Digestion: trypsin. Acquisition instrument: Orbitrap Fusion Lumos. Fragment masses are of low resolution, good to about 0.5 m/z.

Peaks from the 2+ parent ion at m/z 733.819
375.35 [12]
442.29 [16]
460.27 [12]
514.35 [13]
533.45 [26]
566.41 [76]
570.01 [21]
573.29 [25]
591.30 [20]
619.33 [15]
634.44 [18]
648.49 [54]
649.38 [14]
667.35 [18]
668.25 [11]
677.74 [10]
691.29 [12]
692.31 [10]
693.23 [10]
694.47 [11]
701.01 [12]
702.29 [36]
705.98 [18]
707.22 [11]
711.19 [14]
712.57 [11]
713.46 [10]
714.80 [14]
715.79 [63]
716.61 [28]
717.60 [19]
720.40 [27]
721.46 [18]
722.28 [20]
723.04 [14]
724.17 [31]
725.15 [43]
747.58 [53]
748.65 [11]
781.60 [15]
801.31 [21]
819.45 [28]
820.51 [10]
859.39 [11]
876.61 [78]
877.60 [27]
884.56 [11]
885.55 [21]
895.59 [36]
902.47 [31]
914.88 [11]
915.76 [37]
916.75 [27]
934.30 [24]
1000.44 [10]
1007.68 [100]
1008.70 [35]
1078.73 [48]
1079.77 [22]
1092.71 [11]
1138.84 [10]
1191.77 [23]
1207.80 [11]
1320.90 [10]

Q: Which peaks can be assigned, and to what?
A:
1007.68,y9
876.61,y8
648.49,y6
747.58,y7
1078.73,y10
725.15,precursor-H2O 2+
1008.70,y9 iso1
819.45,b8
720.40,b7
877.60,y8 iso1
533.45,y5
573.29,b6-H2O
1191.77,b12
1079.77,y10 iso1
591.30,b6
442.29,b5-H2O
649.38,y6 iso1
375.35,y3
460.27,b5
748.65,y7 iso1
1092.71,b11
1207.80,y11
820.51,b8 iso1

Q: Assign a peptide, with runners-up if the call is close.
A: DGSEAMEVDSAVEK
Assignment confidence: 0.99
Alternatives: none

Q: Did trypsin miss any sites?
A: Count: 0.